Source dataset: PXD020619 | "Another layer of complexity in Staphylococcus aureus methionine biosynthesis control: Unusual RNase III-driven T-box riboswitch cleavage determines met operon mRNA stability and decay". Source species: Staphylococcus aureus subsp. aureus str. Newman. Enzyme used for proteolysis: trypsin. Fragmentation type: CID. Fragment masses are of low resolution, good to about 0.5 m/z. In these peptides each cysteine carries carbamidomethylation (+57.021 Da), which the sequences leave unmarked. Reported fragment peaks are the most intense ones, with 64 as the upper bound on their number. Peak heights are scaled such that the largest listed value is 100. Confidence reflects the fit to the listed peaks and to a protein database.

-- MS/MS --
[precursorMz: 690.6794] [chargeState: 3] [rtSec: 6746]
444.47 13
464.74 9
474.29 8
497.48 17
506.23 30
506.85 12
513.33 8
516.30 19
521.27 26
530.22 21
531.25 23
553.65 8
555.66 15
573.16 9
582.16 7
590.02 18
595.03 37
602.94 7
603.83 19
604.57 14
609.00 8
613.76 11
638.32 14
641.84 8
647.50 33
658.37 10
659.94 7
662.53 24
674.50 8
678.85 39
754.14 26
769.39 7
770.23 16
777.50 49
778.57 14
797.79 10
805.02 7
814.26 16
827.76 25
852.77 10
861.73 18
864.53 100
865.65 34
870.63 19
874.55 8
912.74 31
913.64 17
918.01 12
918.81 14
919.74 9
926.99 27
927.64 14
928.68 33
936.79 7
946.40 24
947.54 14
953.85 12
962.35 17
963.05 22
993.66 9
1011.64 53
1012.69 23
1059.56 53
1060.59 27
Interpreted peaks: 444.47 y(4), 531.25 y(5), 662.53 y(6), 777.50 y(7), 864.53 y(8), 1011.64 y(9), 506.23 y(9)(2+), 641.84 y(12)(2+), 928.68 y(17)(2+), 946.40 b(9), 1059.56 b(10), 603.83 b(11)(2+), 647.50 b(12)(2+), 814.26 b(15)(2+), 870.63 b(16)(2+), 926.99 b(17)(2+), 769.39 y(15)-H2O(2+), 595.03 b(11)-H2O(2+), 805.02 b(15)-H2O(2+), 865.65 y(8) 13C, 947.54 b(9) 13C, 1012.69 y(9) 13C, 1060.59 b(10) 13C
Best match: TIYHTGDTGLFSDMSLIAK (confidence 99%)
Monoisotopic mass: 2069.0139 Da
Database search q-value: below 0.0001
Protein's organism: Staphylococcus aureus